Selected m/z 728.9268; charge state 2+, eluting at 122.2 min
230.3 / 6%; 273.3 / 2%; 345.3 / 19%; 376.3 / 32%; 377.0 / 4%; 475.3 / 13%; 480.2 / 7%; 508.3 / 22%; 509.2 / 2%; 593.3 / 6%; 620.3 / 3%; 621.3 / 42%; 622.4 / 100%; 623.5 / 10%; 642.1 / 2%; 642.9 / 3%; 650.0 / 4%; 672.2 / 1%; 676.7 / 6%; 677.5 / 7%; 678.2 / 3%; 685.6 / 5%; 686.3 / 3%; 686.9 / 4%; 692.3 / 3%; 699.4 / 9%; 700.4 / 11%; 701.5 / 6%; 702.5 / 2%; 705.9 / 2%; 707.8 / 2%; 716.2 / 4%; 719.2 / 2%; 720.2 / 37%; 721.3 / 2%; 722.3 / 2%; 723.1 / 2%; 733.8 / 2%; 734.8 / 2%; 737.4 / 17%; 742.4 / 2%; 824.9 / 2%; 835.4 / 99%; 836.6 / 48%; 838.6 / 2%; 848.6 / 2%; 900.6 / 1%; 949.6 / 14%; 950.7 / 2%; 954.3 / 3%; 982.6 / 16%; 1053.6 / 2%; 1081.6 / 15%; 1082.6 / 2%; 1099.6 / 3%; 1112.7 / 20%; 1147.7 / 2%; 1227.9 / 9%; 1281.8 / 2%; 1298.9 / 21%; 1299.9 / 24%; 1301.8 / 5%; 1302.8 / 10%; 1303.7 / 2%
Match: [TMT6plex]-DYIVDFVK[TMT6plex], probability 0.99
Modified residues: a TMT 6/10/11-plex tag on the N-terminus and a TMT 6/10/11-plex tag on K8; Bond coverage: 7 of 7; From protein: Vacuolar membrane protease (PAPYR_1051, A0ABQ8UTE9); Location: 69-76; Observed mass: 1455.839 Da
Identified fragments:
- 376.3: y1
- 475.3: y2
- 622.4: y3
- 737.4: y4
- 949.6: y6
- 1112.7: y7
- 345.3: b1
- 508.3: b2
- 621.3: b3
- 835.4: b5
- 982.6: b6
- 1081.6: b7
- 480.2: a2
- 593.3: a3
- 720.2: prec-18^2
- 509.2: b2 M+1
- 623.5: y3 M+1
- 950.7: y6 M+1
- 1082.6: b7 M+1

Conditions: The biological source of the sample is Paratrimastix pyriformis. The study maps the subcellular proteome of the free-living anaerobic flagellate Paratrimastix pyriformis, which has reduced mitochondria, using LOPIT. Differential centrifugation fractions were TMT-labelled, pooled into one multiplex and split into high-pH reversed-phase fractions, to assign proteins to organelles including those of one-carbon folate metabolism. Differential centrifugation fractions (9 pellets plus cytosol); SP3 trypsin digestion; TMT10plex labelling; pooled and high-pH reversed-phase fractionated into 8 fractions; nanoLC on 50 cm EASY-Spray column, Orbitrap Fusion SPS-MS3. Conditions of this sample: material: cells; tmt channels: differential centrifugation subcellular fractions (LOPIT). The sample was digested using trypsin. Setup: Orbitrap Fusion, CID. MS2 resolution: low (0.5 m/z tolerance).